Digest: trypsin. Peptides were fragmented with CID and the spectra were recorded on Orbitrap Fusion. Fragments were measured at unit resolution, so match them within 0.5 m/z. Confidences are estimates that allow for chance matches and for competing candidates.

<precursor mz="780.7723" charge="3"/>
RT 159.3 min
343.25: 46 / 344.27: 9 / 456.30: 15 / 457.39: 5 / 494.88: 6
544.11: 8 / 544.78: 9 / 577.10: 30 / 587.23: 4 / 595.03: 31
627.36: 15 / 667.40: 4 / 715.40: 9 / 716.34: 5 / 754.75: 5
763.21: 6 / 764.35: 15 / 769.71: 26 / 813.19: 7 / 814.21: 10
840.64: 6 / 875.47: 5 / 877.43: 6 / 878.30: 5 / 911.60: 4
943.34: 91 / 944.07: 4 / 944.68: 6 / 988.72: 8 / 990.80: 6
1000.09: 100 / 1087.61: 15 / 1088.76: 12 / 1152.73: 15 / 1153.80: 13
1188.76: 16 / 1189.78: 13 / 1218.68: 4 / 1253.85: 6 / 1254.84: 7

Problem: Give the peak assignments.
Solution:
b15++ 943.34
y3+ or b1+ 343.25
b9++ 595.03
y10++ 577.10
b9+ 1188.76
y10+ 1152.73
b8+ 1087.61
y4+ 456.30
b12++ 764.35
y11++ 627.36
b9+ isotope 1189.78
y10+ isotope 1153.80
b8+ isotope 1088.76
y6+ or b5+ 715.40
b7+ 988.72
y11+ 1253.85
y4+ isotope 457.39
b6+ 875.47
y5+ 587.23

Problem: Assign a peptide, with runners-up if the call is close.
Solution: [TMT6plex]-LDLSGC[Carbamidomethyl]LVTPQLVQMLPAR
Confidence in the match: high
Lower-ranked matches: none

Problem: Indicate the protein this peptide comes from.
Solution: F-box domain-containing protein (PAPYR_3918, A0ABQ8UKY1), residues 246 to 264; number of other genes with the same peptide: 1.

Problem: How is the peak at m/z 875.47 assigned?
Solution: The peak at m/z 875.47 is the ion b6+, which here means the first 6 residues (LDLSGC), charge 1+.

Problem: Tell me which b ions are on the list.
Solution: b6, b7, b8, b9, b12 and b15.